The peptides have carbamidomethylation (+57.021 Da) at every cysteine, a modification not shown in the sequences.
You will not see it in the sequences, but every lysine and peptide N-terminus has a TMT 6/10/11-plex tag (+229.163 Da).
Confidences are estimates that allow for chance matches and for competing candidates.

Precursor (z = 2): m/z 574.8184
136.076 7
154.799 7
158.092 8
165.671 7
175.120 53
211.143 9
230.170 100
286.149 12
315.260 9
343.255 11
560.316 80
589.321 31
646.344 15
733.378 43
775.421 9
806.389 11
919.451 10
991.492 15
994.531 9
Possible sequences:
* LMDGSLQR | 95%
Error: +0.0 ppm | Explained intensity: 84% | Backbone bonds with an ion: 5 of 7 | Species: Homo sapiens | Order not shown by the fragments: M2-D3, L6-Q7
Interpreted peaks:
ion	m/z
cleaved tag	230.170
y5	560.316
y1	175.120
b5	733.378
b3	589.321
b4	646.344
y2-17	286.149
b1	343.255
y7	806.389
a1	315.260
y1-17	158.092

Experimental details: The sample derives from Homo sapiens. Conditions of this sample: material: lysate mix of HEK293, K-562, HepG2 cells and placenta; method: kinobeads pull-down, TMT labelled. Protease for the digest: trypsin.